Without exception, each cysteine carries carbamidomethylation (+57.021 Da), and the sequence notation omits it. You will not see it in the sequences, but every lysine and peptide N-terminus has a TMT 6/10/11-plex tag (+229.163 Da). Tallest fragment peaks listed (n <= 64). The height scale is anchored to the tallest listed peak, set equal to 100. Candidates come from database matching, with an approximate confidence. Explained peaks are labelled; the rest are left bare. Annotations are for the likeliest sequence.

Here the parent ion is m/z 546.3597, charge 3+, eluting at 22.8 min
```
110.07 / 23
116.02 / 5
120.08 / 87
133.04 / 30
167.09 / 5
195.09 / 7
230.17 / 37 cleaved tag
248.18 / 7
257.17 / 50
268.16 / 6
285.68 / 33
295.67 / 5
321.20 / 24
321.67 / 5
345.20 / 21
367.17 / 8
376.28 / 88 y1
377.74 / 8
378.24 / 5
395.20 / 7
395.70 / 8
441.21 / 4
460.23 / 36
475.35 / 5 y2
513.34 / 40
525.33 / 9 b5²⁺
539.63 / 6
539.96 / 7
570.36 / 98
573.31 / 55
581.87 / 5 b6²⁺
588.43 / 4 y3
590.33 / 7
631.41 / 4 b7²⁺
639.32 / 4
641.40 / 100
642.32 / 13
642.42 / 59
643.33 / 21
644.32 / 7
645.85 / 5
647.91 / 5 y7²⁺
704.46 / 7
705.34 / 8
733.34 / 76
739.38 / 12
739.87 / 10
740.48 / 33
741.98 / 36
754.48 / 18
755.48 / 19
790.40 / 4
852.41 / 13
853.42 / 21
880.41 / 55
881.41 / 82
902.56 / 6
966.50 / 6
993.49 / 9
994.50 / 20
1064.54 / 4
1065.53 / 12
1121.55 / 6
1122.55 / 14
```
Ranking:
- LKGYEIVK (90%)
Molecular formula: C69[13C]12H136N13[15N]3O18 | Protein match: Long-chain-fatty-acid--CoA ligase (CHLRE_13g566650v5, A0A2K3CZB0) | Protein positions: 627-634 | Organism: Chlamydomonas reinhardtii | Order not fixed by the main ion series: K2-E5

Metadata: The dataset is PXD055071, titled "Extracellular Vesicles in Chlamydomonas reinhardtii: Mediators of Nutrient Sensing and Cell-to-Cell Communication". Derived from Chlamydomonas reinhardtii. Experimental condition: material: extracellular vesicles from culture medium. The peptides result from digestion with trypsin. Peptides were fragmented with HCD and the spectra were recorded on Orbitrap Fusion.